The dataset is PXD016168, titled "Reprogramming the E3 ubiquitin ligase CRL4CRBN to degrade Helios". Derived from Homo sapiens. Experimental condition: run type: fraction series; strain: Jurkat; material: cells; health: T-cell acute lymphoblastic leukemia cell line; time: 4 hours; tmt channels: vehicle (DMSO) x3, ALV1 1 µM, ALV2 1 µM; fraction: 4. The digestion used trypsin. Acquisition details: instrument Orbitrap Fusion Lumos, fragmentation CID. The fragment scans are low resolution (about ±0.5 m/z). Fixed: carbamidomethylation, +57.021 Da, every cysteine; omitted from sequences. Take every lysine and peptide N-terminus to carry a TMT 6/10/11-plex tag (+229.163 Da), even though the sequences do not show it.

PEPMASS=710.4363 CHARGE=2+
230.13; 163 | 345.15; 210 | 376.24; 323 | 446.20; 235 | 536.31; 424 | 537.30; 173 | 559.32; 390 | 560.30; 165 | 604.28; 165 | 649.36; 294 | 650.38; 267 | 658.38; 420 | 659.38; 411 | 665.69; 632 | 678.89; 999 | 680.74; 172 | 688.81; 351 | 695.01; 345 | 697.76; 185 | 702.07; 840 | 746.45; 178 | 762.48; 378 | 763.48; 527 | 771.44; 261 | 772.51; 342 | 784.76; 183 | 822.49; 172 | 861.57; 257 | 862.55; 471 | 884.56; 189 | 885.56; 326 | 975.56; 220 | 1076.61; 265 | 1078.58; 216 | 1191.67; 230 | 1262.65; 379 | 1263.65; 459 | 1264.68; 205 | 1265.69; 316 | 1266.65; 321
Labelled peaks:
  376.24 y1
  536.31 y2
  649.36 y3
  762.48 y4
  861.57 y5
  345.15 b1
  446.20 b2
  559.32 b3
  658.38 b4
  771.44 b5
  884.56 b6
  537.30 y2 13C
  560.30 b3 13C
Sequence: DTIVLLCK, near certain
PTMs: only the fixed ones; Monoisotopic mass: 1418.8573 Da; Precursor mass error: +0.5 ppm; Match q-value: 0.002; Protein: Programmed cell death 6-interacting protein (PDCD6IP, Q8WUM4); Protein positions: 518-525; Observed mass: 1418.858 Da